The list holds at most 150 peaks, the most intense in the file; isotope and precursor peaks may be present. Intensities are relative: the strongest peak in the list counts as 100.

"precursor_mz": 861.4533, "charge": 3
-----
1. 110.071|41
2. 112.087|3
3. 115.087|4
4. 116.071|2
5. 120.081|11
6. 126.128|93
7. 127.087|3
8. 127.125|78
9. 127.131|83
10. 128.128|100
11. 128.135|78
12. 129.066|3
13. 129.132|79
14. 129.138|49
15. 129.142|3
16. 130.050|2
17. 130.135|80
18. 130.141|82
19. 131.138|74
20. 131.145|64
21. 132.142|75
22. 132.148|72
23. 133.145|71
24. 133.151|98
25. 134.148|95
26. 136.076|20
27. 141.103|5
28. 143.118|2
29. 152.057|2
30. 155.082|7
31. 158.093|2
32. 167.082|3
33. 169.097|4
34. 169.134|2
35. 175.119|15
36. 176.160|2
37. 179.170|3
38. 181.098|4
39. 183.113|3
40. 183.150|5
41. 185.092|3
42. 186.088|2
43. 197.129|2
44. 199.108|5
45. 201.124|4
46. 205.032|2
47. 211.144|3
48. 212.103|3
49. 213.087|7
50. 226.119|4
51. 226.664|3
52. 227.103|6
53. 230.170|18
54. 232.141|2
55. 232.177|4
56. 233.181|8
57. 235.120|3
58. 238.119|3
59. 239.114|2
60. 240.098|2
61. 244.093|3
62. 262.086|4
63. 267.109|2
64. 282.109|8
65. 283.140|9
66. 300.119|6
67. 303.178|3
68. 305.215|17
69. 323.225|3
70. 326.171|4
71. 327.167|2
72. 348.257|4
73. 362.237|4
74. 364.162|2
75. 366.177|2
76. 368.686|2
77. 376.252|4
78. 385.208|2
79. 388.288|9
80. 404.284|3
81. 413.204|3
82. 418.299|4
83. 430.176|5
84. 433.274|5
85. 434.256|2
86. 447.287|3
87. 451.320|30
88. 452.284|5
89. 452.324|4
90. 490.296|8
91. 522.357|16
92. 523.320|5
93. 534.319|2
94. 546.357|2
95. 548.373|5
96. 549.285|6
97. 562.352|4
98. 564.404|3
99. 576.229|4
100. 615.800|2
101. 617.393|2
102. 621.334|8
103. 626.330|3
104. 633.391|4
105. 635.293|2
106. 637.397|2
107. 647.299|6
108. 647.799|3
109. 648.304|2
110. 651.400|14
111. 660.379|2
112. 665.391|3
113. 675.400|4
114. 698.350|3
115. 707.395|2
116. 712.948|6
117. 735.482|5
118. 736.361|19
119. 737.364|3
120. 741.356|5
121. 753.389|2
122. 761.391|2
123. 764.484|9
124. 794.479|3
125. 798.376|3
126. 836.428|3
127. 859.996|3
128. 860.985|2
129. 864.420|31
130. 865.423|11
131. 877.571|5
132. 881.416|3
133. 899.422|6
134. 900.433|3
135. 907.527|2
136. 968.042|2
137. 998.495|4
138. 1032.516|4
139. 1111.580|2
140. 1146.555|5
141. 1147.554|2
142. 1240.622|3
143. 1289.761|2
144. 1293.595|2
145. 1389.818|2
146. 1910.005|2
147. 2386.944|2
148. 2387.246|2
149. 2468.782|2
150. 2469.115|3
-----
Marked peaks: y1 +K(+304.21) = 451.320 | y2 +A = 522.357 | y3 +E = 651.400 | y4 +L = 764.484 | y5 +L = 877.571 | y9 = 1289.761 | b1 +(+304.21)-G = 362.237 | b2 +Q = 490.296 | b3 +M = 621.334 | b4 +D = 736.361 | b5 +Q = 864.420 | b7 +PA = 1032.516 | b8 +N = 1146.555 | b9 +M(+15.99) = 1293.595 | y3-H2O = 633.391 | a5 = 836.428 | int PDS-H2O = 282.109 | int PAN = 283.140 | int PDS = 300.119 | int PDSI = 413.204 | int PANM(+15.99) = 430.176 | whole tag = 305.215 | reporter ion = 126.128 | reporter ion = 127.125 | reporter ion = 127.131 | reporter ion = 128.128 | reporter ion = 128.135 | reporter ion = 129.132 | reporter ion = 129.138 | reporter ion = 129.142 | reporter ion = 130.135 | reporter ion = 130.141 | reporter ion = 131.138 | reporter ion = 131.145 | reporter ion = 132.142 | reporter ion = 132.148 | reporter ion = 133.145 | reporter ion = 133.151 | reporter ion = 134.148 | y1 M+1 = 452.324 | b4 M+1 = 737.364 | b5 M+1 = 865.423 | b8 M+1 = 1147.554
Likeliest peptide: (+304.21)-GQMDQPANM(+15.99)PDSILLEAK(+304.21)
Posterior probability: 99%
Modifications: a TMTpro tag on the N-terminus, oxidation on M9 and a TMTpro tag on K18
Mass error: +0.1 ppm
Matched intensity: 77%
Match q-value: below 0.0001
Precursor neutral mass: 2581.338 Da

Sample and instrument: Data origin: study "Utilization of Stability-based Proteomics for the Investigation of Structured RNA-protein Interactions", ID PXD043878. Derived from Homo sapiens. Conditions of this sample: strain: LNCaP; material: nuclear lysate. Digest: trypsin. Fragment spectra were generated by HCD and measured on Orbitrap Exploris 480.